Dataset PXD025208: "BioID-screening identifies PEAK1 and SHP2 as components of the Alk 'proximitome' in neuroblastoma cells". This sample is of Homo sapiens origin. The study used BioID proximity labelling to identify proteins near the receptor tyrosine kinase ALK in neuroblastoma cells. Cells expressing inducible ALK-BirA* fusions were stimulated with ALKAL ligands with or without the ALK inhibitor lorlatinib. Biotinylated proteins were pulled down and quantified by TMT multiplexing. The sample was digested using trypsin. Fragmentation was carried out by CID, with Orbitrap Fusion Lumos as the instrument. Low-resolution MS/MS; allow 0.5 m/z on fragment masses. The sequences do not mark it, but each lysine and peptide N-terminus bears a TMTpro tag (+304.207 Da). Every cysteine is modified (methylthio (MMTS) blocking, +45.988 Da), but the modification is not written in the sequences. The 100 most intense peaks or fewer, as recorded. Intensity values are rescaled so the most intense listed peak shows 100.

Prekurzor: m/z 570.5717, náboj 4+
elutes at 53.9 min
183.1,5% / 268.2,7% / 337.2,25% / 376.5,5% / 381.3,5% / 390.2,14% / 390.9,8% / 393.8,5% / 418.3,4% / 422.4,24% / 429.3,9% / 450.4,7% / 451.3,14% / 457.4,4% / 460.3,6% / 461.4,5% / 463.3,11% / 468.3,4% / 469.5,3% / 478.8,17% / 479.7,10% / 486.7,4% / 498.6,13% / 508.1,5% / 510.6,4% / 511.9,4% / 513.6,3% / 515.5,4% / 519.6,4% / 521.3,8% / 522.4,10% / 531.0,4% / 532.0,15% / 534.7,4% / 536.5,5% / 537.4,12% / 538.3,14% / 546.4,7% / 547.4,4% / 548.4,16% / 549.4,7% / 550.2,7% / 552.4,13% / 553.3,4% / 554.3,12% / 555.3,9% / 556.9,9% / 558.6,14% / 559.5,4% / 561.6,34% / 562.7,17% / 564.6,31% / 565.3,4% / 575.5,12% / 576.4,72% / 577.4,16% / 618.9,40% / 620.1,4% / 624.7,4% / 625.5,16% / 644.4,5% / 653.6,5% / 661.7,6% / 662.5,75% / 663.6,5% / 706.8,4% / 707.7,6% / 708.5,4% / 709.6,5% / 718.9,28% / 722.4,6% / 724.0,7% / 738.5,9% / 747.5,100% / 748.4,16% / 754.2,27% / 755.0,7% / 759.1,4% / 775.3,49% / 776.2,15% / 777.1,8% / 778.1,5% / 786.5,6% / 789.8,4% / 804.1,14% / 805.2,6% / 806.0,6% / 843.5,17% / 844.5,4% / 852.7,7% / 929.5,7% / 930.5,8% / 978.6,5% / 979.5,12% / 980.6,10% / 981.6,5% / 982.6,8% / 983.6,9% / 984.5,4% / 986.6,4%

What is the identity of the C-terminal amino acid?
It is lysine (K).

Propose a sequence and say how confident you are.
TGIPIGLSSSYSHSHK
Assignment confidence: 98%

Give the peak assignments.
747.5 y11++, 662.5 y9++, 576.4 b3, 618.9 y8++, 718.9 y10++, 843.5 b6, 577.4 b3 iso1, 548.4 a3, 625.5 y15+++, 532.0 y6++, 804.1 y12++, 451.3 y1, 575.5 y7++, 463.3 b2, 522.4 b8++, 556.9 b9-H2O++, 738.5 y11-H2O++, 786.5 b5, 844.5 b6 iso1

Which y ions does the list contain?
y1, y6, y7, y8, y9, y10, y11, y12 and y15.

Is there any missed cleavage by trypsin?
Zero missed sites.

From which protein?
Centrosome-associated protein ALMS1 (ALMS1, Q8TCU4), residues 1978 to 1993.

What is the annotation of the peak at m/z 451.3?
m/z 451.3 represents y1, namely the last residue (K), charge 1+.